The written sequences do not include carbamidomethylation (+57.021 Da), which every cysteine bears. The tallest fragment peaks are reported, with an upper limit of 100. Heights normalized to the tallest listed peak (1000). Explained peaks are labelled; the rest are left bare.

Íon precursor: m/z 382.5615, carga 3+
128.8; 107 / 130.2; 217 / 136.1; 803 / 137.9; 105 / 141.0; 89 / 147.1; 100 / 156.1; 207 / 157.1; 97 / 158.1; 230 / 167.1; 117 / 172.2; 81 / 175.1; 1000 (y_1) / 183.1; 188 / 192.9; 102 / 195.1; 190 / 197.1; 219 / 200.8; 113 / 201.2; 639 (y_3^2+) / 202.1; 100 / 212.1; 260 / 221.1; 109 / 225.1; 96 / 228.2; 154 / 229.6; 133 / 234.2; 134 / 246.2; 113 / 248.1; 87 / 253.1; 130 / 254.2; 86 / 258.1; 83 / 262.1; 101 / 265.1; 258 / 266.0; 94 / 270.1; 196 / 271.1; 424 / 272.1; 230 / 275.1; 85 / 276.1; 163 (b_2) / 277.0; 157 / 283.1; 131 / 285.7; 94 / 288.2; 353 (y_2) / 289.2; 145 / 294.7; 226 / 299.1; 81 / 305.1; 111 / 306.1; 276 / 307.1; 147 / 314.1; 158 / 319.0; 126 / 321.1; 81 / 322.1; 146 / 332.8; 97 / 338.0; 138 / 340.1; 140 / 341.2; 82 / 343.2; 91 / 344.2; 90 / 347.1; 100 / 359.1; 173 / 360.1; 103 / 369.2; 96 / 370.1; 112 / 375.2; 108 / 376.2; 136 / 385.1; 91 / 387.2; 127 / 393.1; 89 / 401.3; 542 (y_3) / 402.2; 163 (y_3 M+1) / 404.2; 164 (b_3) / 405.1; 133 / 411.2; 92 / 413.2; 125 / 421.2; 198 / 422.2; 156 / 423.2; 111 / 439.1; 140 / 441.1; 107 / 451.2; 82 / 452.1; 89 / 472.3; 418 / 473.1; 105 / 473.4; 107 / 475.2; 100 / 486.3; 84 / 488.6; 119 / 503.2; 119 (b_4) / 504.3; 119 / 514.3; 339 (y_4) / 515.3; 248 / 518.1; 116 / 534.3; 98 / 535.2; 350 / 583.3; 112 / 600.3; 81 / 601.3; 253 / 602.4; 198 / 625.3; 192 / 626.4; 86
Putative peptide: KM(+15.99)QVEILLR, probability 99%
Chemical formula: C50H92N14O14S
Error: -1.0 ppm
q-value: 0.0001
From protein: YlqD protein (Tery_1830, Q114I8)
Protein's organism: Trichodesmium erythraeum
Precursor neutral mass: 1144.663 Da

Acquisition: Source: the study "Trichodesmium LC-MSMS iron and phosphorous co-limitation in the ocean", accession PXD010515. The sample analysed here came from Trichodesmium erythraeum IMS101. Conditions of this sample: strain: IMS101. Digestion of the proteins employed trypsin. MS used: Orbitrap Fusion. Fragment tolerance: 0.5 m/z.